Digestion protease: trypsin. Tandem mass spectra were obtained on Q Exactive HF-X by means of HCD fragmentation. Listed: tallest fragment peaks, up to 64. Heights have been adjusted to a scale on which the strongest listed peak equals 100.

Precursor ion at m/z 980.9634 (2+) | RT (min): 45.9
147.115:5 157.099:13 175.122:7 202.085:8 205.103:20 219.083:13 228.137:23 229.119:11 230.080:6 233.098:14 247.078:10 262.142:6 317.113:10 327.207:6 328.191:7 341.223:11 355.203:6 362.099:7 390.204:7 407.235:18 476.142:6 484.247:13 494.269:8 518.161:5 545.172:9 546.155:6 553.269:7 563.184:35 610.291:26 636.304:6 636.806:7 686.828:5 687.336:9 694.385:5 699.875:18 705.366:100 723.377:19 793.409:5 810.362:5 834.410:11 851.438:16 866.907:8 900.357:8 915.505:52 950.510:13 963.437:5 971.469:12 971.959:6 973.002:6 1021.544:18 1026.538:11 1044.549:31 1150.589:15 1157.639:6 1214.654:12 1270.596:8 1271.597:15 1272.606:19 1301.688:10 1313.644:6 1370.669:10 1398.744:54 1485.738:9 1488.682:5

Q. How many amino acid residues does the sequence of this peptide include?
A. 18 residues long.

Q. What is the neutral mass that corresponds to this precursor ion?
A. 1959.912 Da, found by subtracting 1.00728 from the m/z and multiplying the difference by 2.

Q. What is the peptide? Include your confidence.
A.
1. DMDNSPSGIEPIPNSPYK: 0.99

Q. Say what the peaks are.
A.
mz,ion
147.115,y1
202.085,NS internal
219.083,a2
230.080,DN internal
247.078,b2
317.113,DNS internal
355.203,PSGI internal
390.204,y3-NH3
407.235,y3
484.247,PSGIE internal
494.269,y4
545.172,b5-H2O
546.155,b5-NH3
563.184,b5
699.875,y13(2+)
705.366,y6
900.357,b9-NH3
915.505,y8
971.959,parent-H2O(2+)
1026.538,y9-H2O
1044.549,y9
1157.639,y10
1214.654,y11
1301.688,y12
1398.744,y13

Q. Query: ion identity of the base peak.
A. Assignment for m/z 705.366: y6, i.e. the last 6 residues (PNSPYK), charge 1+.

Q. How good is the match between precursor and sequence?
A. Theoretical m/z = 980.9515, thus error = +12.2 ppm.